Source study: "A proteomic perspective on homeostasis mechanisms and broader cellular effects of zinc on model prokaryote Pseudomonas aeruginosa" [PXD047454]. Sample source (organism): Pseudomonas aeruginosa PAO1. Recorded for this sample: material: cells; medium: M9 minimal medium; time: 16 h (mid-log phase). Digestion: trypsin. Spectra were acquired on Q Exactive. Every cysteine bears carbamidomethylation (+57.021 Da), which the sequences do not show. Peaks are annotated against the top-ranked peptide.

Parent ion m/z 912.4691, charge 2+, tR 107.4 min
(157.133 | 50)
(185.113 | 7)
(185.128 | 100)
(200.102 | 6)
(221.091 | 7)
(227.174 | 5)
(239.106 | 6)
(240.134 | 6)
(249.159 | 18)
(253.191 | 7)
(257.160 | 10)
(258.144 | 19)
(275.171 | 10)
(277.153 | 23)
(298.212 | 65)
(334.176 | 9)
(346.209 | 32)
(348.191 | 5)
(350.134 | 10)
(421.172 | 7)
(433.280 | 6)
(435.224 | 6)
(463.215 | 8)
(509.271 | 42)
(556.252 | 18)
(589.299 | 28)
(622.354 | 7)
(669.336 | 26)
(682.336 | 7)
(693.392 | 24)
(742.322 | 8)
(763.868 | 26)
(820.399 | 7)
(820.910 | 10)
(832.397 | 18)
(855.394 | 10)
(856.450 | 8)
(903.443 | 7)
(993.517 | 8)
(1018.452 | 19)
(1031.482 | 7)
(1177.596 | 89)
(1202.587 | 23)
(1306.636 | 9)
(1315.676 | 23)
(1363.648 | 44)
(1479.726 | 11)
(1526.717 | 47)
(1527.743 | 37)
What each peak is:
275.171  y2 +QK
346.209  y3 +A
509.271  y4 +Y
622.354  y5 +I
693.392  y6 +A
856.450  y7 +Y
993.517  y8 +H
1177.596  y10 +PS
589.299  y10^2
1306.636  y11 +E
1363.648  y12 +G
682.336  y12^2
1526.717  y13 +Y
763.868  y13^2
820.399  y14^2 +I
185.128  b2 +AI
298.212  b3 +I
1202.587  b11
1315.676  b12 +I
257.160  y2-H2O
258.144  y2-NH3
157.133  a2
200.102  internal-AQ
221.091  internal-YG
227.174  internal-II
249.159  internal-IY-CO
277.153  internal-IY
334.176  internal-IYG
348.191  internal-YAI
350.134  internal-YGE
463.215  internal-IYGE
556.252  internal-PSHYA
669.336  internal-PSHYAI
Matches:
1) AIIYGEPSHYAIYAQK - near certain, 99%
Mods: none
Calculated mass: 1822.9254 Da
Error: -1.0 ppm
Intensity explained: 83%
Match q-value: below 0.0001
Source protein: serine-type D-Ala-D-Ala carboxypeptidase (dacC, G3XD74)
Protein positions: 185-200
Taxon: Pseudomonas aeruginosa